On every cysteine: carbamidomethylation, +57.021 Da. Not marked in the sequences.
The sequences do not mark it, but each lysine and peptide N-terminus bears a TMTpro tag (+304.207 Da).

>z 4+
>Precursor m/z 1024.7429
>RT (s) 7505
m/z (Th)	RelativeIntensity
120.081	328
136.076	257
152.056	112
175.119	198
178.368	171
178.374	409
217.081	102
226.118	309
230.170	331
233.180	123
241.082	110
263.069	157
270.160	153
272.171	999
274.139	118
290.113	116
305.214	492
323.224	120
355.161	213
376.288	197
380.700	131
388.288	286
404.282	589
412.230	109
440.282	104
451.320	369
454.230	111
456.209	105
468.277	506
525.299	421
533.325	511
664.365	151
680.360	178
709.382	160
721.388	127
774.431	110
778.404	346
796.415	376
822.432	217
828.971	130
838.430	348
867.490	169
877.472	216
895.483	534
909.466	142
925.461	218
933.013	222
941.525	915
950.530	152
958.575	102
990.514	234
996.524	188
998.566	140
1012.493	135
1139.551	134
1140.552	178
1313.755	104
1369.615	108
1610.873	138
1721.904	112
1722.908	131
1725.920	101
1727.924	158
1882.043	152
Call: VEM[Oxidation]GTSSQNDVDM[Oxidation]SWIPQETLNQINKAS[Phospho]PR
Certainty: 99%
Modified residues: oxidation on M3, oxidation on M13 and phosphorylation on S28 | Molecular formula: C157[13C]14H278N43[15N]4O62PS2 | Intensity explained: 43% | Observed mass: 4094.942 Da
Marked peaks:
175.119  y1
272.171  y2
305.214  cleaved tag
355.161  int. PQE
376.288  a1
404.282  b1
412.230  y4-H3PO4
456.209  int. PQET
533.325  b2
680.360  b3
774.431  b5-CH4SO
828.971  y12-H3PO4++
838.430  b5
925.461  b6
941.525  y14-H3PO4++
958.575  y6-H3PO4
990.514  y14++
1012.493  b7
1139.551  y27+++
1140.552  b8
1313.755  y9-H3PO4
1369.615  b10
1882.043  y14-H3PO4

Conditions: The analysed material came from Mus musculus. Experimental condition: material: pancreas tissue; extract: phosphopeptide enrichment (Fe-NTA). Peptides were produced with trypsin as the protease. Instrument: Orbitrap Fusion Lumos (fragmentation by HCD).